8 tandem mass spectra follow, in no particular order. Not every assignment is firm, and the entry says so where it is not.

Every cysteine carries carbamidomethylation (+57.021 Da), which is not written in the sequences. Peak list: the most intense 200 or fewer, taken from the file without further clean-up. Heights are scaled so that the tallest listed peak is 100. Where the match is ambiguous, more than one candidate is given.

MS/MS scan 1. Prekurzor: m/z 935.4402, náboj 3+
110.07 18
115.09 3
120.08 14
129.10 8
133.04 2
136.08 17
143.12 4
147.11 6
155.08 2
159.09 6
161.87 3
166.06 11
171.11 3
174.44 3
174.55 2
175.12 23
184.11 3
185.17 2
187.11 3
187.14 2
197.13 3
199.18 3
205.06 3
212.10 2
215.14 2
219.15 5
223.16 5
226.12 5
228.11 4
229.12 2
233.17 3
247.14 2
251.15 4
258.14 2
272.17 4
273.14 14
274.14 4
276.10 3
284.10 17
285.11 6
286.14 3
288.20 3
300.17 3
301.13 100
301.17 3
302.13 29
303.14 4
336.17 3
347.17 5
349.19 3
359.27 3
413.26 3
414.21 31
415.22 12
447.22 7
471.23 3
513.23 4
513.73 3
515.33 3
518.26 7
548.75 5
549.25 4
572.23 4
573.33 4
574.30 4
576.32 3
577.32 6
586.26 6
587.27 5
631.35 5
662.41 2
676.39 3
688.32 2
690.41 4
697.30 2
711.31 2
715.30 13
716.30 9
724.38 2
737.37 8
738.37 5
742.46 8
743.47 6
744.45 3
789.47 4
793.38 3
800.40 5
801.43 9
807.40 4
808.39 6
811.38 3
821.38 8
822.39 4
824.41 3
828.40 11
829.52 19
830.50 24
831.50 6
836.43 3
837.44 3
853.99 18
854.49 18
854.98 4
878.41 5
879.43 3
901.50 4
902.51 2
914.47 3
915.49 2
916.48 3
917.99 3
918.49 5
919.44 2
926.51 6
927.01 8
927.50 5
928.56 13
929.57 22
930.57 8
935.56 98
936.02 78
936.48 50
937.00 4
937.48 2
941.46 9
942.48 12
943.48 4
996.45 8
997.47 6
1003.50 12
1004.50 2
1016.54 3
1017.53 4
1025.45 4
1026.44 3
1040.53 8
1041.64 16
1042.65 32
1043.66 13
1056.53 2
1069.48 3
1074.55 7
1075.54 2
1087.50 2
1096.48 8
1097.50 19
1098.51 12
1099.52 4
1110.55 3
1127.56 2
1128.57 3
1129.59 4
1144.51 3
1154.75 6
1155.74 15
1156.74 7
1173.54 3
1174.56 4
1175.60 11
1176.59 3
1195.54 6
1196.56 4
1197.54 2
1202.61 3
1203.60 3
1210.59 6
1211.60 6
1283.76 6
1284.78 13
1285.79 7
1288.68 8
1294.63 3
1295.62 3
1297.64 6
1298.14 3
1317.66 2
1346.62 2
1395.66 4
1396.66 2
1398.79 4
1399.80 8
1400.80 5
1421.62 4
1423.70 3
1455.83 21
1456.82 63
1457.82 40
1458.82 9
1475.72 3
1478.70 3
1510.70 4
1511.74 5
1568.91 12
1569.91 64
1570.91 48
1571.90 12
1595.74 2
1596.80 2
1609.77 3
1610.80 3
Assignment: DASRDYIGM[+15.9949]AVVDGQLTCVYNLGDR (confidence 90%)
Backbone bonds with an ion: 15 of 24
Protein match: Laminin subunit alpha-3 (LAMA3, Q16787)
Ions assigned: 175.12 -> y1, 347.17 -> y3, 574.30 -> y5, 737.37 -> y6, 836.43 -> y7, 996.45 -> y8, 1097.50 -> y9, 1210.59 -> y10, 1395.66 -> y12, 1510.70 -> y13, 1609.77 -> y14, 821.38 -> b7, 878.41 -> b8, 1025.45 -> b9, 513.23 -> b9 2+, 1096.48 -> b10, 548.75 -> b10 2+, 1195.54 -> b11, 1294.63 -> b12, 133.04 -> Imm-C(cam), 136.08 -> Imm-Y, 513.73 -> b9 2+ M+1, 549.25 -> b10 2+ M+1, 738.37 -> y6 M+1, 822.39 -> b7 M+1, 837.44 -> y7 M+1, 1098.51 -> y9 M+1, 1211.60 -> y10 M+1, 1396.66 -> y12 M+1

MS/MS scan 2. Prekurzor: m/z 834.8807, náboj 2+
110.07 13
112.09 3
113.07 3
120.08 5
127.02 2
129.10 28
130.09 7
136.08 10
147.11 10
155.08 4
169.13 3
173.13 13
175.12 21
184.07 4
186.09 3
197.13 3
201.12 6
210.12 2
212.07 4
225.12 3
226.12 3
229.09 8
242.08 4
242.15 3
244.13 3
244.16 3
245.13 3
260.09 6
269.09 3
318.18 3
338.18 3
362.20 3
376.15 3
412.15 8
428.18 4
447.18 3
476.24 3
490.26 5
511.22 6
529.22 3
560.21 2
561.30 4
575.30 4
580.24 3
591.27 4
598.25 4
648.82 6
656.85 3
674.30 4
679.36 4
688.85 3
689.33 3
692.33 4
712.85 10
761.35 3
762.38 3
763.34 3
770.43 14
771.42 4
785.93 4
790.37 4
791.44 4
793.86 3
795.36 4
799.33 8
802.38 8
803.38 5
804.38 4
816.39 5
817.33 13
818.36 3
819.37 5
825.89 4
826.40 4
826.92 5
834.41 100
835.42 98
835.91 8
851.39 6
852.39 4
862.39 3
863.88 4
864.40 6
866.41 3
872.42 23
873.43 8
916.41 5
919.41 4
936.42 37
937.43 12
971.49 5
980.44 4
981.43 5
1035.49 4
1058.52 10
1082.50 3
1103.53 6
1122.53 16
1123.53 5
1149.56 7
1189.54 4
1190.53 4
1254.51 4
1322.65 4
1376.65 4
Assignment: SDGSTVSVPM[+15.9949]MAQTNK (confidence 80%) / SDGSTVSVPMM[+15.9949]AQTNK (confidence 20%)
The fragments leave the site open.
Protein match: Plasminogen activator inhibitor 1 (SERPINE1, P05121)
Ions assigned, assuming the first: 147.11 -> y1, 362.20 -> y3, 490.26 -> y4, 561.30 -> y5, 692.33 -> y6, 936.42 -> y8, 1035.49 -> y9, 1122.53 -> y10, 1322.65 -> y12, 260.09 -> b3, 129.10 -> y1-H2O, 130.09 -> y1-NH3, 244.13 -> y2-NH3, 872.42 -> y8-CH4SO, 242.08 -> b3-H2O, 529.22 -> b6-H2O, 873.43 -> y8-CH4SO M+1, 937.43 -> y8 M+1, 1123.53 -> y10 M+1

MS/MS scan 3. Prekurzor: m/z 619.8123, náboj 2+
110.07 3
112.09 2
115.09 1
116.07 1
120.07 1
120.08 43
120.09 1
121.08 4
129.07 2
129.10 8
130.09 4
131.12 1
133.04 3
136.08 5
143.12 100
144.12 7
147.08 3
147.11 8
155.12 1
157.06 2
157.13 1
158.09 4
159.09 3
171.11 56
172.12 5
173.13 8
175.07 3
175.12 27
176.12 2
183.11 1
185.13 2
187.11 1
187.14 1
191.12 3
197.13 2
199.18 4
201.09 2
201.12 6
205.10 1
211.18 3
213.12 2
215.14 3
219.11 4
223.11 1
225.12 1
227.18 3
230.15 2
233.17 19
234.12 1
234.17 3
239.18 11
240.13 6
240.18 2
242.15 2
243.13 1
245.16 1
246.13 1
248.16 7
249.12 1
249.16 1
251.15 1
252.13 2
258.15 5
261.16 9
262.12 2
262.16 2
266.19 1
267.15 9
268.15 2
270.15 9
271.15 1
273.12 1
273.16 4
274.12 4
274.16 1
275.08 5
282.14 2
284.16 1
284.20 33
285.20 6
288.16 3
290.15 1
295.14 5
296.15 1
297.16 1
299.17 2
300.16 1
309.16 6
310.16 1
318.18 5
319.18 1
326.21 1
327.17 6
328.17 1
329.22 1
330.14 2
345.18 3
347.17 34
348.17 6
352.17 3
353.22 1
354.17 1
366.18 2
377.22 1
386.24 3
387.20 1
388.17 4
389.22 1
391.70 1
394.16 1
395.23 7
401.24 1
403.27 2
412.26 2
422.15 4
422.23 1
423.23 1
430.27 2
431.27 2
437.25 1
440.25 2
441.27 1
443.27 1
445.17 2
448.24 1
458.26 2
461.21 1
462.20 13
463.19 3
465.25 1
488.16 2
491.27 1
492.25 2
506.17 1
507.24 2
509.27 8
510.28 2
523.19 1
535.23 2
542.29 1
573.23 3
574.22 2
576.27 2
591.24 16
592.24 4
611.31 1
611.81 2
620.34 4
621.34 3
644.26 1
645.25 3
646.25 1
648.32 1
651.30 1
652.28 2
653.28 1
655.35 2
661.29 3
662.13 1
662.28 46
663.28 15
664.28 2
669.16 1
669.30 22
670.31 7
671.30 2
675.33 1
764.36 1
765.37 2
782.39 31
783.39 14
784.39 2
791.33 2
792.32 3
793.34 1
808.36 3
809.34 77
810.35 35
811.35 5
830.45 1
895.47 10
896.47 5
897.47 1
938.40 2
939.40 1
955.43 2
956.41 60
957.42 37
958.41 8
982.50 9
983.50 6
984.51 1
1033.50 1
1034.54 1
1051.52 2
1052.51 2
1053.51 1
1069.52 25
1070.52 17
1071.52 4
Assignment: GLLFFAENGDR (confidence 99%)
Backbone bonds with an ion: 8 of 10
Protein match: Laminin subunit alpha-3 (LAMA3, Q16787)
Ions assigned: 175.12 -> y1, 290.15 -> y2, 347.17 -> y3, 461.21 -> y4, 661.29 -> y6, 808.36 -> y7, 955.43 -> y8, 171.11 -> b2, 284.20 -> b3, 431.27 -> b4, 158.09 -> y1-NH3, 273.12 -> y2-NH3, 330.14 -> y3-NH3, 573.23 -> y5-NH3, 644.26 -> y6-NH3, 791.33 -> y7-NH3, 938.40 -> y8-NH3, 266.19 -> b3-H2O, 143.12 -> a2, 403.27 -> a4, 366.18 -> FFA internal, 462.20 -> FAEN internal, 112.09 -> Imm-R-NH3, 120.08 -> Imm-F, 121.08 -> Imm-F M+1, 144.12 -> a2 M+1, 172.12 -> b2 M+1, 176.12 -> y1 M+1, 285.20 -> b3 M+1, 348.17 -> y3 M+1, 463.19 -> FAEN internal M+1, 939.40 -> y8-NH3 M+1

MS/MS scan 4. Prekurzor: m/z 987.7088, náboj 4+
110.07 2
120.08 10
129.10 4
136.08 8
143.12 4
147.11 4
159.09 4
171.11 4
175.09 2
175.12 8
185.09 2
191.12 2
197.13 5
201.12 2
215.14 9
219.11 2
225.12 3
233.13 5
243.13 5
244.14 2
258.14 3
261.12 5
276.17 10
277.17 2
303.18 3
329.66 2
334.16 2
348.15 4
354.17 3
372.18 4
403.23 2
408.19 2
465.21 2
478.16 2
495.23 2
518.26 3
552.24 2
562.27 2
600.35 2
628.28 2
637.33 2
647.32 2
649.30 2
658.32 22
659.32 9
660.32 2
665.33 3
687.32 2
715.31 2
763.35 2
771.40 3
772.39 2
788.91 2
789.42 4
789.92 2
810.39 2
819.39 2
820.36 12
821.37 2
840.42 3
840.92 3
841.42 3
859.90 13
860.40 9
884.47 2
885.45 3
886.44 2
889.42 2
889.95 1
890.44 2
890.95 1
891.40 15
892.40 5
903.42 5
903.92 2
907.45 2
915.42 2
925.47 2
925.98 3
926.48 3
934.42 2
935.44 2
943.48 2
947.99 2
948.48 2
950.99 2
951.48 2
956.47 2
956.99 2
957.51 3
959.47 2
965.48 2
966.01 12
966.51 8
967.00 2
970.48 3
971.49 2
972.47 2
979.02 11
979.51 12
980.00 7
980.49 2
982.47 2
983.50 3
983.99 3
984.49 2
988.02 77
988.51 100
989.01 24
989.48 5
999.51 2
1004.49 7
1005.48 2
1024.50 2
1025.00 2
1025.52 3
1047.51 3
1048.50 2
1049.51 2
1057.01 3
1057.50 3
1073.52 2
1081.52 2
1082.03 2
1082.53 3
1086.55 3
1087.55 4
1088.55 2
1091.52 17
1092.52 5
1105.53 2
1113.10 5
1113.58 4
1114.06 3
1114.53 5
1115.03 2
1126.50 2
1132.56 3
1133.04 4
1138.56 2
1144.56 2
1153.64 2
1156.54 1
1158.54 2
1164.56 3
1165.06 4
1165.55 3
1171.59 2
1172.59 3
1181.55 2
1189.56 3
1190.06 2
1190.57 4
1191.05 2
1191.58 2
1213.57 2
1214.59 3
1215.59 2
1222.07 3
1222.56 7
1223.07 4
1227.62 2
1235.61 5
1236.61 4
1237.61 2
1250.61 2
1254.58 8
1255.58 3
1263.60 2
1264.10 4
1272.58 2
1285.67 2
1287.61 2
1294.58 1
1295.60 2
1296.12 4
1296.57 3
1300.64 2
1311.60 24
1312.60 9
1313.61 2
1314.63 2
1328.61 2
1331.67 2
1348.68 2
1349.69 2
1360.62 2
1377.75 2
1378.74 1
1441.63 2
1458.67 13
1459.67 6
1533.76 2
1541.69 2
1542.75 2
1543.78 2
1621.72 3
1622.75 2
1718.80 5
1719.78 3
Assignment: AFEETQIDIPGGGSHGGSTMSLWEVM[+15.9949]QSDLIPEEQR (confidence 70%) / AFEETQIDIPGGGSHGGSTM[+15.9949]SLWEVMQSDLIPEEQR (confidence 20%)
The fragments leave the site open.
Protein match: Plectin (PLEC, Q15149)
Ions assigned, assuming the first: 175.12 -> y1, 303.18 -> y2, 658.32 -> y5, 329.66 -> y5 2+, 771.40 -> y6, 884.47 -> y7, 999.51 -> y8, 1086.55 -> y9, 1214.59 -> y10, 935.44 -> y26 3+, 1005.48 -> y28 3+, 1081.52 -> y30 3+, 219.11 -> b2, 348.15 -> b3, 819.39 -> b7, 934.42 -> b8, 1047.51 -> b9, 1144.56 -> b10, 982.47 -> y8-NH3, 191.12 -> a2, 110.07 -> Imm-H, 120.08 -> Imm-F, 159.09 -> Imm-W, 659.32 -> y5 M+1, 660.32 -> y5 M+2, 1087.55 -> y9 M+1, 1088.55 -> y9 M+2, 1215.59 -> y10 M+1

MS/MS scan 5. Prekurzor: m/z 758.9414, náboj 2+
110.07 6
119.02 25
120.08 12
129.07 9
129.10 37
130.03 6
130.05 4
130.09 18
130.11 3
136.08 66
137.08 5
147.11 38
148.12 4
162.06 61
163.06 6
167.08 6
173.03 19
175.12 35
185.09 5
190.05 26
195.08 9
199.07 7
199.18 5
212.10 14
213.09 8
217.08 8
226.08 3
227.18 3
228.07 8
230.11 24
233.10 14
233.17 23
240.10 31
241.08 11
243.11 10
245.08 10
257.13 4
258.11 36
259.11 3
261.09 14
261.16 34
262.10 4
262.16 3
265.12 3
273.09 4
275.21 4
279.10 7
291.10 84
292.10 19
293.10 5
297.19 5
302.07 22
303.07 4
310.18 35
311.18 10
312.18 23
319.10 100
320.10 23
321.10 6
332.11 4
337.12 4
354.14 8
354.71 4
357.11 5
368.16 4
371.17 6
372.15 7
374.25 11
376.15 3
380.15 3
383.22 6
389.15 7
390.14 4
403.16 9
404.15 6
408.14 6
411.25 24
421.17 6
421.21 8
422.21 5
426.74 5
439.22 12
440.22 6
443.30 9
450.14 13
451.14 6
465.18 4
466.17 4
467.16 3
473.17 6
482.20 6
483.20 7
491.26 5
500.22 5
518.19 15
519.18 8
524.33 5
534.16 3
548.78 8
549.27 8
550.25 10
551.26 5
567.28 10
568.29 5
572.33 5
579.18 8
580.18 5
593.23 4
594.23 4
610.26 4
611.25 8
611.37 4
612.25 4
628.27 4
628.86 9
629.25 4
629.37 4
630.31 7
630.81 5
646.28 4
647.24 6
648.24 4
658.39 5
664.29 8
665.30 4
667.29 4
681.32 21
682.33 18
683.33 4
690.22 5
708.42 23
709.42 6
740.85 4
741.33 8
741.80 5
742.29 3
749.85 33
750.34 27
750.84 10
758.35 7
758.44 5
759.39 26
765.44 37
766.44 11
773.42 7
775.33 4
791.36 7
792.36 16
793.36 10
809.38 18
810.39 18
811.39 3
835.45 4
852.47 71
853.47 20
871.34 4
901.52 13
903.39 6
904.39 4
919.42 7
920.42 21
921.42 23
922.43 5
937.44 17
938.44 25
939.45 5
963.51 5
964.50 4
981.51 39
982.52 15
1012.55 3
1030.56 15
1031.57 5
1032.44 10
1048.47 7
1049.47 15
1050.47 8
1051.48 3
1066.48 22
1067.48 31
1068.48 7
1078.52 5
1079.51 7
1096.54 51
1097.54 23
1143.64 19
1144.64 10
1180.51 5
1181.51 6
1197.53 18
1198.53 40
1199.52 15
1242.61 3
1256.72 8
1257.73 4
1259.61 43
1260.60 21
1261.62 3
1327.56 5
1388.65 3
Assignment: FLILEKDNTPAKK (confidence 90%)
Backbone bonds with an ion: 9 of 12
Protein match: Collagen alpha-1(XVII) chain (COL17A1, Q9UMD9)
Ions assigned: 147.11 -> y1, 275.21 -> y2, 443.30 -> y4, 658.39 -> y6, 773.42 -> y7, 901.52 -> y8, 1030.56 -> y9, 1143.64 -> y10, 572.33 -> y10 2+, 1256.72 -> y11, 628.86 -> y11 2+, 261.16 -> b2, 374.25 -> b3, 129.10 -> y1-H2O, 130.09 -> y1-NH3, 1012.55 -> y9-H2O, 233.17 -> a2, 120.08 -> Imm-F, 148.12 -> y1 M+1, 262.16 -> b2 M+1, 1144.64 -> y10 M+1, 1257.73 -> y11 M+1

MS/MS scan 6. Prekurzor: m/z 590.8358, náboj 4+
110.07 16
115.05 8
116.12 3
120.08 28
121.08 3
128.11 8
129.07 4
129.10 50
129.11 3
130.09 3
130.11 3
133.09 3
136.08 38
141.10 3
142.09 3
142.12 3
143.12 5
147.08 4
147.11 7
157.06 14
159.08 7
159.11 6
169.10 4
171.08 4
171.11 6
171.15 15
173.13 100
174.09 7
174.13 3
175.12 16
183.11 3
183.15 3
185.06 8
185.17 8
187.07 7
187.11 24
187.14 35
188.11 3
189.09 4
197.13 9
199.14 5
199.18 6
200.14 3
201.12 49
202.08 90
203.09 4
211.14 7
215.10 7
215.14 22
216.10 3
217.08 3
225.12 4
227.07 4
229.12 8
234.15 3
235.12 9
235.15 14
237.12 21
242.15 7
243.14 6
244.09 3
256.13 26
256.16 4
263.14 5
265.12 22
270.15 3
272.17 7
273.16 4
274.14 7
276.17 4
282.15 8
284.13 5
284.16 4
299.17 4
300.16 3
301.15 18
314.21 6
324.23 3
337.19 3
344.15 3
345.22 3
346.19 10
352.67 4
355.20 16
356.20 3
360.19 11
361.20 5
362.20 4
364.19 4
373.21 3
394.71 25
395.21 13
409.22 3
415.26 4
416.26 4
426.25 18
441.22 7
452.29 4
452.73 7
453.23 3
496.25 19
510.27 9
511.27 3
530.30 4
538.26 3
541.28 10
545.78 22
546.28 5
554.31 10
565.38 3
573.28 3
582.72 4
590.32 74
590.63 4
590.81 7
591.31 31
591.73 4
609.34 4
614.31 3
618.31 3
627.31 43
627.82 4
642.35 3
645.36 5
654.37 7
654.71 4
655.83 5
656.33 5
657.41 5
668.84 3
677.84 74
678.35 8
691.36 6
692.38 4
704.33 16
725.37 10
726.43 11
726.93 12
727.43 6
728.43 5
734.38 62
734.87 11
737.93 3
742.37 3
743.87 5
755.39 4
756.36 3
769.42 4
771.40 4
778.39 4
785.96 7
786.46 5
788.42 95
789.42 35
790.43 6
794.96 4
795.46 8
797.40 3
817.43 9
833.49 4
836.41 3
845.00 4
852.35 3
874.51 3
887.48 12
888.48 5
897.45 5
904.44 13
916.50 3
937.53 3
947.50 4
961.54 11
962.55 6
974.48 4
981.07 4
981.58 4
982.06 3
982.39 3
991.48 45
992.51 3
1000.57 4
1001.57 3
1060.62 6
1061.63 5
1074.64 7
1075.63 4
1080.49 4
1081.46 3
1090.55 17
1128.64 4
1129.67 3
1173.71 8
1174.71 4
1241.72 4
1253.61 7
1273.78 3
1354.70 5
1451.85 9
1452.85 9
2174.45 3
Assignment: SNVVSSVVHPLLQLVPHLHER (confidence 99%)
Backbone bonds with an ion: 15 of 20
Protein match: Neuromedin-U (NMU, P48645)
Ions assigned: 175.12 -> y1, 441.22 -> y3, 554.31 -> y4, 691.36 -> y5, 346.19 -> y5 2+, 788.42 -> y6, 394.71 -> y6 2+, 887.48 -> y7, 1000.57 -> y8, 1128.64 -> y9, 1241.72 -> y10, 1451.85 -> y12, 726.43 -> y12 2+, 794.96 -> y13 2+, 530.30 -> y13 3+, 937.53 -> y16 2+, 981.07 -> y17 2+, 654.37 -> y17 3+, 202.08 -> b2, 301.15 -> b3, 337.19 -> y5-H2O 2+, 771.40 -> y6-NH3, 785.96 -> y13-H2O 2+, 185.06 -> b2-NH3, 284.13 -> b3-NH3, 656.33 -> b7-NH3, 755.39 -> b8-NH3, 174.09 -> a2, 273.16 -> a3, 256.13 -> VSS-H2O internal, 274.14 -> VSS internal, 373.21 -> VVSS internal, 452.29 -> PLLQ internal, 614.31 -> PHLHE internal, 110.07 -> Imm-H, 129.11 -> Imm-R, 203.09 -> b2 M+1, 395.21 -> y6 2+ M+1, 654.71 -> y17 3+ M+1, 726.93 -> y12 2+ M+1, 727.43 -> y12 2+ M+2, 786.46 -> y13-H2O 2+ M+1, 789.42 -> y6 M+1, 790.43 -> y6 M+2, 888.48 -> y7 M+1, 981.58 -> y17 2+ M+1, 1001.57 -> y8 M+1, 1452.85 -> y12 M+1

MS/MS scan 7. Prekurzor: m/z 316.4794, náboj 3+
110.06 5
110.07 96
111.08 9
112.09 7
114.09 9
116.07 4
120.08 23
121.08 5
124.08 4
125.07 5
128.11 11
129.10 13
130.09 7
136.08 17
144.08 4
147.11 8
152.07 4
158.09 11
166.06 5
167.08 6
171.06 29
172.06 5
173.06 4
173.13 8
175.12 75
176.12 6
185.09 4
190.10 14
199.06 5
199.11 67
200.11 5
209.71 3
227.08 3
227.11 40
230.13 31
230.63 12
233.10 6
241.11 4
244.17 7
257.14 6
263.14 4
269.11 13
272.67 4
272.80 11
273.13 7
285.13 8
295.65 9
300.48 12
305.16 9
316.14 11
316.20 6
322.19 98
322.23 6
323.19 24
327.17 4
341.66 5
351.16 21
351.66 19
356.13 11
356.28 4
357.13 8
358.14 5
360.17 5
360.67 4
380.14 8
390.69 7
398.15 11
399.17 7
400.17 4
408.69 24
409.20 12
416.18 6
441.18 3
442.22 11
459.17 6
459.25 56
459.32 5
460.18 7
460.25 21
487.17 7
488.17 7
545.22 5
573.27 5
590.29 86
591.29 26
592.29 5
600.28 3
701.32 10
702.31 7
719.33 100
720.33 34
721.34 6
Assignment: MPEMHFR (confidence 99%)
Backbone bonds with an ion: 6 of 6
Protein match: Neuroblast differentiation-associated protein AHNAK (AHNAK, Q09666)
Ions assigned: 175.12 -> y1, 322.19 -> y2, 459.25 -> y3, 230.13 -> y3 2+, 590.29 -> y4, 295.65 -> y4 2+, 719.33 -> y5, 360.17 -> y5 2+, 408.69 -> y6 2+, 272.80 -> y6 3+, 358.14 -> b3, 158.09 -> y1-NH3, 305.16 -> y2-NH3, 442.22 -> y3-NH3, 701.32 -> y5-H2O, 702.31 -> y5-NH3, 351.16 -> y5-H2O 2+, 199.11 -> PE-CO internal, 227.11 -> PE internal, 241.11 -> MH-CO internal, 257.14 -> HF-CO internal, 269.11 -> MH internal, 285.13 -> HF internal, 380.14 -> EMH-H2O internal, 398.15 -> EMH internal, 416.18 -> MHF internal, 110.07 -> Imm-H, 112.09 -> Imm-R-NH3, 120.08 -> Imm-F, 111.08 -> Imm-H M+1, 121.08 -> Imm-F M+1, 176.12 -> y1 M+1, 200.11 -> PE-CO internal M+1, 230.63 -> y3 2+ M+1, 273.13 -> y6 3+ M+1, 323.19 -> y2 M+1, 351.66 -> y5-H2O 2+ M+1, 360.67 -> y5 2+ M+1, 409.20 -> y6 2+ M+1, 460.25 -> y3 M+1, 591.29 -> y4 M+1, 592.29 -> y4 M+2, 720.33 -> y5 M+1, 721.34 -> y5 M+2

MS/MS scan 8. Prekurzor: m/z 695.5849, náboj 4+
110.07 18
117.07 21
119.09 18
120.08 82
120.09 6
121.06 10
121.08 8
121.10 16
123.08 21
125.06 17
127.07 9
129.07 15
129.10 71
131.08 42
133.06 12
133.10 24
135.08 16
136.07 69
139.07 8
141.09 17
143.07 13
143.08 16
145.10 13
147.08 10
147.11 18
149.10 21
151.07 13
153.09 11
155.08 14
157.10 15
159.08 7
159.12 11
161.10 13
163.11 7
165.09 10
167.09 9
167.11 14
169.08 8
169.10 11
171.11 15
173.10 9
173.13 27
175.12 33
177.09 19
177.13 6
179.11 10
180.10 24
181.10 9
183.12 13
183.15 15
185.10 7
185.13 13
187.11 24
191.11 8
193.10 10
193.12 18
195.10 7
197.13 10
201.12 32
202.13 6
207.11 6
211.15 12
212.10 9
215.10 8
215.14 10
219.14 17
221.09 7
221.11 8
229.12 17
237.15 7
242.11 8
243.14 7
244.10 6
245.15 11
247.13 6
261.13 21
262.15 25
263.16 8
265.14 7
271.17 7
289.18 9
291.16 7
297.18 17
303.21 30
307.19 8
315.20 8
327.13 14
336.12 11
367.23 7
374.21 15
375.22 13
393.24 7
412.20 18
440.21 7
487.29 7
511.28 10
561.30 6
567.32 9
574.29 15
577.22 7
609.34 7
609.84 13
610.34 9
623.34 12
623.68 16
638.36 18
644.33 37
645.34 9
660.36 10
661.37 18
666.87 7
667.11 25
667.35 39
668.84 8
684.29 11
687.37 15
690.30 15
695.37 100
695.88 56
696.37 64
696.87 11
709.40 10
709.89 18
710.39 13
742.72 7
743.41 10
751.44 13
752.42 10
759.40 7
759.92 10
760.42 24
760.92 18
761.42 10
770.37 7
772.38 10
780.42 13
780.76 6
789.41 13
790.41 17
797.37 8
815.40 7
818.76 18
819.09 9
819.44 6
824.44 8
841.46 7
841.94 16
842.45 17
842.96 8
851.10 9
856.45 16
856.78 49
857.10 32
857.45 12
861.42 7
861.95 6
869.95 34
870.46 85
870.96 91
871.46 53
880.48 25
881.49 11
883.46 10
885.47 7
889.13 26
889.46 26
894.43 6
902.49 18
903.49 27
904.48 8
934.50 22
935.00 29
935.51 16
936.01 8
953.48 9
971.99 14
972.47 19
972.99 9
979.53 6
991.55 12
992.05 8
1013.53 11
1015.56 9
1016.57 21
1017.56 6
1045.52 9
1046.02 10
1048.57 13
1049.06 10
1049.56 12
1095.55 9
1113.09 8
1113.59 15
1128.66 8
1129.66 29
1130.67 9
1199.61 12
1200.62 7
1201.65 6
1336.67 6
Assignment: YGDPGSLFGFSLAMHWQLQPEDKR (confidence 90%)
Backbone bonds with an ion: 13 of 23
Protein match: Integrin alpha-6 (ITGA6, P23229)
Ions assigned: 175.12 -> y1, 303.21 -> y2, 644.33 -> y5, 772.38 -> y6, 885.47 -> y7, 1013.53 -> y8, 1199.61 -> y9, 1336.67 -> y10, 668.84 -> y10 2+, 971.99 -> y16 2+, 1045.52 -> y17 2+, 815.40 -> y21 3+, 221.09 -> b2, 336.12 -> b3, 577.22 -> b6, 690.30 -> b7, 265.14 -> y4-H2O 2+, 861.42 -> y14-NH3 2+, 193.10 -> a2, 110.07 -> Imm-H, 120.08 -> Imm-F, 136.07 -> Imm-Y, 121.08 -> Imm-F M+1, 1046.02 -> y17 2+ M+1, 1200.62 -> y9 M+1

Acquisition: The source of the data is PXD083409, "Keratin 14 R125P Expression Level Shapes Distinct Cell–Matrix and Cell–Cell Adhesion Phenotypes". Biological source: Homo sapiens. The proteins were cleaved with trypsin. Instrument: Q Exactive HF.